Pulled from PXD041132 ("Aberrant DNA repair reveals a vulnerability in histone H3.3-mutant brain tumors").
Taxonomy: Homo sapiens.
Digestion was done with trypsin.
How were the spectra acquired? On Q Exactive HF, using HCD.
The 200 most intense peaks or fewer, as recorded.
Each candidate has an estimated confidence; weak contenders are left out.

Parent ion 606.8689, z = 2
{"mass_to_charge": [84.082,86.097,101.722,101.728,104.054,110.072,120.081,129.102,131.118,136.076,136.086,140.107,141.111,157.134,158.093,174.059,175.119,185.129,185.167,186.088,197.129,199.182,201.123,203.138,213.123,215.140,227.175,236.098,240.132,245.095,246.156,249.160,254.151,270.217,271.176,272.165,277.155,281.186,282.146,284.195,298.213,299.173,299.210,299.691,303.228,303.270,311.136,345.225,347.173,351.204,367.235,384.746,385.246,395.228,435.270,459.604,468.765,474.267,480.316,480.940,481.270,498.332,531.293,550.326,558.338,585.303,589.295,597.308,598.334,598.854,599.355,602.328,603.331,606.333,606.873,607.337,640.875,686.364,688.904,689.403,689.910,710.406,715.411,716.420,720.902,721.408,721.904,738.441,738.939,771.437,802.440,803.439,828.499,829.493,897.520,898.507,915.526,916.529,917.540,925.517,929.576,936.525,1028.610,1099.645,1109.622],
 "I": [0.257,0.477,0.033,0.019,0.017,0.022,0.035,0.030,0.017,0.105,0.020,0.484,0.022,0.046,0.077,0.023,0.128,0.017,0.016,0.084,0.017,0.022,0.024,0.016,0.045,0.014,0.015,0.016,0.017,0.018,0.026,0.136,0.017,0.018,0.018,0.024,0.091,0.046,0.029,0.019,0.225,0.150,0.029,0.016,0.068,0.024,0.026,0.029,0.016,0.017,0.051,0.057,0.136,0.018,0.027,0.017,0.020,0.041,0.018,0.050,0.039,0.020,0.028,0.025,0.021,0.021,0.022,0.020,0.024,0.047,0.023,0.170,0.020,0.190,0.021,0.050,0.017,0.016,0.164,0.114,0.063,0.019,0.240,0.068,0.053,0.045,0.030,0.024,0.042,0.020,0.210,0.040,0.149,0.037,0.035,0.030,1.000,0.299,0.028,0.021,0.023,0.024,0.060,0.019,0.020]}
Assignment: LK[Propionyl]SIIQEVAR [high]
PTMs: propionylation on K2; Chemical formula: C54H97N15O16; Precursor error: -0.4 ppm; Explained intensity: 48%; From protein: Protein disulfide-isomerase TMX3 (TMX3, Q96JJ7); Measured neutral mass: 1211.723 Da; Order not shown by the fragments: none
Assignments:
915.526: y(8)
86.097: immonium L/I
916.529: y(8) 13C
715.411: y(6)
298.213: b(2)
602.328: y(5)
828.499: y(7)
385.246: b(3)
175.119: y(1)
158.093: y(1)-NH3
716.420: y(6) 13C
367.235: b(3)-H2O
281.186: b(2)-NH3
474.267: y(4)
897.520: y(8)-H2O
898.507: y(8)-NH3
345.225: y(3)
917.540: y(8) 13C2
246.156: y(2)
550.326: y(9) 2+
201.123: internal SI
199.182: internal II-CO
585.303: y(5)-NH3
606.873: precursor 2+
498.332: b(4)
603.331: y(5) 13C
1099.645: y(9)
480.316: b(4)-H2O
270.217: a(2)
227.175: internal II